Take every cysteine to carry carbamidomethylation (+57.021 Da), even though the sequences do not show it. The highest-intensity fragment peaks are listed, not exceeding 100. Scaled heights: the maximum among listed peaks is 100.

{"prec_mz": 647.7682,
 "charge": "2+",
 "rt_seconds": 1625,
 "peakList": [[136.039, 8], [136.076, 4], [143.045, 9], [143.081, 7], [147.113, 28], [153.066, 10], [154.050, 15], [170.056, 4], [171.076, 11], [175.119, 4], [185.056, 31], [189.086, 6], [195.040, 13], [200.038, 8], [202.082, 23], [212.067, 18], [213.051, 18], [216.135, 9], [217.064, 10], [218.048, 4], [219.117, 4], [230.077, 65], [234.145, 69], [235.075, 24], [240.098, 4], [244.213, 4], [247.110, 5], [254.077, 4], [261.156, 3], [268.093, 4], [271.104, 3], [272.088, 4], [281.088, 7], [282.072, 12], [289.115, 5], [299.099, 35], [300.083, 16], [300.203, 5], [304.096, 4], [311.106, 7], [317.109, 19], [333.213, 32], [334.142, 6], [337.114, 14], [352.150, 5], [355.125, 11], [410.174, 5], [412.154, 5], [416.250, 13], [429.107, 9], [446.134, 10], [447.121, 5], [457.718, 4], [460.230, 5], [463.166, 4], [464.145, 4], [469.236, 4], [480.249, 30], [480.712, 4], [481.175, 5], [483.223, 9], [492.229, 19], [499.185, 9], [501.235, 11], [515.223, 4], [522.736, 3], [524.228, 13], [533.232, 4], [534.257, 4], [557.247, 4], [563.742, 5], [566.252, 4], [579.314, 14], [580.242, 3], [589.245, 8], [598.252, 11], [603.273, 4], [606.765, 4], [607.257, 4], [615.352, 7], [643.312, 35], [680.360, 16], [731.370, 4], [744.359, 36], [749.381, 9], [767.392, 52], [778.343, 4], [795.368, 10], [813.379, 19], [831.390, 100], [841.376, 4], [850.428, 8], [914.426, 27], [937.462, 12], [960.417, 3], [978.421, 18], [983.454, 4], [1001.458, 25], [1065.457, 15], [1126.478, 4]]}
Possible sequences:
1) DNSM(ox)STYM(ox)VSK 99%
Modifications: oxidation on M4 and oxidation on M8
Chemical formula: C51H83N13O22S2
Theoretical neutral mass: 1293.5217 Da
Mass error: +0.1 ppm
Explained intensity: 70%
Bond coverage: 9 of 10
Residues the ladder does not order: D1-N2
Explained peaks: 831.390 is y7 | 234.145 is y2 | 230.077 is b2 | 767.392 is y7-CH4SO | 744.359 is y6 | 299.099 is b3-H2O | 643.312 is y5 | 333.213 is y3 | 480.249 is y4 | 147.113 is y1 | 914.426 is y8-CH4SO | 1001.458 is y9-CH4SO | 235.075 is internal SM(ox) | 202.082 is a2 | 317.109 is b3 | 813.379 is y7-H2O | 978.421 is y8 | 212.067 is b2-H2O | 213.051 is b2-NH3 | 680.360 is y6-CH4SO | 300.083 is b3-NH3 | 1065.457 is y9 | 579.314 is y5-CH4SO | 416.250 is y4-CH4SO | 524.228 is y9-H2O 2+ | 501.235 is y9-CH4SO 2+ | 171.076 is internal ST-H2O | 217.064 is internal SM(ox)-H2O | 446.134 is b4-H2O | 216.135 is y2-H2O | 499.185 is internal M(ox)STY | 311.106 is internal YM(ox) | 189.086 is internal ST | 334.142 is internal M(ox)VS | 412.154 is internal TYM(ox) | 352.150 is internal STY | 289.115 is a3 | 410.174 is internal YM(ox)V | 447.121 is b4-NH3 | 247.110 is internal M(ox)V | 219.117 is internal M(ox)V-CO | 136.076 is imm Y | 464.145 is b4 | 533.232 is y9 2+ | 480.712 is y8-H2O 2+ | 960.417 is y8-H2O

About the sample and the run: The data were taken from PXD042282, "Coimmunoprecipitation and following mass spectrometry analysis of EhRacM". Sampled organism(s): Entamoeba histolytica HM-1:IMSS. Sample details: strain: HM-1:IMSS; material: trophozoites; genotype: HA-EhRacM overexpression; treatment: DSP crosslinking; medium: BIS medium; extract: anti-HA co-immunoprecipitation eluate. enzyme=trypsin. The measurements were made on Orbitrap Fusion Lumos.